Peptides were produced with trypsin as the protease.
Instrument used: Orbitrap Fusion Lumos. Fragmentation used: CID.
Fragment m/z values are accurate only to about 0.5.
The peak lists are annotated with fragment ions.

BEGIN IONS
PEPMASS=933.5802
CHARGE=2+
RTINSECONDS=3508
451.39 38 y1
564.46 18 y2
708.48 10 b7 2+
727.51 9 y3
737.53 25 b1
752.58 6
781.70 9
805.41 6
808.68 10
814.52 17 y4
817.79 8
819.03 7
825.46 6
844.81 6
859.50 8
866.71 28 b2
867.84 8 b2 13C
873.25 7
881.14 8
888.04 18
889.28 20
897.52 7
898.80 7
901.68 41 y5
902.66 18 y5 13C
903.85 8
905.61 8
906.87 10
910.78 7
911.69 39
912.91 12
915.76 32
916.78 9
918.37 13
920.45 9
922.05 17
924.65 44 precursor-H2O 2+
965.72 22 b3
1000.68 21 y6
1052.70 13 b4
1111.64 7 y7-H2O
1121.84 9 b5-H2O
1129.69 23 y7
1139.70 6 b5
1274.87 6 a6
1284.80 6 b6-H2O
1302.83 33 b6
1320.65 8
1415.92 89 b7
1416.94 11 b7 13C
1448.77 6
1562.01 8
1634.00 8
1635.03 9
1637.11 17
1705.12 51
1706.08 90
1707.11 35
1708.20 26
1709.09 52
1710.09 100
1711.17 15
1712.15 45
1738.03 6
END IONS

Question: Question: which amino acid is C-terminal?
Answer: Lysine, written K.

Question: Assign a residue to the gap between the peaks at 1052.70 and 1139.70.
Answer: The two peaks differ by 87.00; this matches serine (S), residue mass 87.03.

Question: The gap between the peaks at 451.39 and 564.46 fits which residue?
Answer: Difference 113.07, in line with leucine or isoleucine (L/I) (residue mass 113.08).

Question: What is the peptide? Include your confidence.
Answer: (tmtpro)-K(tmtpro)EVSSYIK(tmtpro) (99%)

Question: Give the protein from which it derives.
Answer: Elongation factor 1-alpha 1 (eEF1alpha1, P08736), residues 172 to 179 (shared; other genes: 1).

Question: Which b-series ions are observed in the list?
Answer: b1, b2, b3, b4, b5, b6 and b7.